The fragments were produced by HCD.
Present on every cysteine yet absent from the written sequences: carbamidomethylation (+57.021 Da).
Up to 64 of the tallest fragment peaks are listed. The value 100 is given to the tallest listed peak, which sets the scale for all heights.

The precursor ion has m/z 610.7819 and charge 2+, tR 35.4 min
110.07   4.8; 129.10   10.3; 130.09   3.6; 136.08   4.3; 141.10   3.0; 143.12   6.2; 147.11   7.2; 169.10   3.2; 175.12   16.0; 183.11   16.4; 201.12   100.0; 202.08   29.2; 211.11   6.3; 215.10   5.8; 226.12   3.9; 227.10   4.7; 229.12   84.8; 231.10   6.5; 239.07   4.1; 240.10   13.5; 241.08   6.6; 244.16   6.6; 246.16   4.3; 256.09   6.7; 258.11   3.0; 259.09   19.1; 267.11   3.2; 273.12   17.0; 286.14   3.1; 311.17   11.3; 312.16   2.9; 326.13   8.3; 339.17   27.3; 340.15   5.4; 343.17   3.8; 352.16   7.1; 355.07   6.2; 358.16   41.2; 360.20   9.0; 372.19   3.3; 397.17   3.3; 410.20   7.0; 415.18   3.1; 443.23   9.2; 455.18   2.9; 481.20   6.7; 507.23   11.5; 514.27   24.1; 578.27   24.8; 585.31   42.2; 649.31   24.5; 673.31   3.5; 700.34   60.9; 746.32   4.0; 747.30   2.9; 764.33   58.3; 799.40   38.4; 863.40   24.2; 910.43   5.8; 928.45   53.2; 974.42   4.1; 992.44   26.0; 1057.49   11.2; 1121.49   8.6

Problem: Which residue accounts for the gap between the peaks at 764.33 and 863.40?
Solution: Gap: 99.07 | Match: valine (V) | Residue mass: 99.07

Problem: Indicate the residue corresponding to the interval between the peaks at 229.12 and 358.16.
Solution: Here the gap is 129.04, a match for glutamate (E) with its residue mass of 129.04.

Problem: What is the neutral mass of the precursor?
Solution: Take the m/z, subtract 1.00728, multiply what remains by 2, and you get 1219.549 Da.

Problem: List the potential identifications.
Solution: VEEVDAAM[+15.9949]NAR
Certainty: near certain

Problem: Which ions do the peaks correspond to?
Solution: 175.12 = y1; 246.16 = y2; 360.20 = y3; 507.23 = y4; 578.27 = y5; 649.31 = y6; 764.33 = y7; 863.40 = y8; 992.44 = y9; 1121.49 = y10; 229.12 = b2; 358.16 = b3; 343.17 = y3-NH3; 443.23 = y4-CH4SO; 514.27 = y5-CH4SO; 585.31 = y6-CH4SO; 700.34 = y7-CH4SO; 746.32 = y7-H2O; 747.30 = y7-NH3; 799.40 = y8-CH4SO; 928.45 = y9-CH4SO; 1057.49 = y10-CH4SO; 211.11 = b2-H2O; 340.15 = b3-H2O; 201.12 = a2; 215.10 = internal VD; 231.10 = internal EE-CO; 241.08 = internal EE-H2O; 258.11 = internal DAA; 259.09 = internal EE; 286.14 = internal VDA; 415.18 = internal EVDA

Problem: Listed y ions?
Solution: y1, y2, y3, y4, y5, y6, y7, y8, y9 and y10.

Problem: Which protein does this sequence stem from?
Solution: Heterogeneous nuclear ribonucleoprotein A1 (HNRNPA1, P09651), residues 65 to 75; number of other genes with the same peptide: 1.

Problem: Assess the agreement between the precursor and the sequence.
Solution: Computed m/z 610.7824, giving -0.9 ppm error.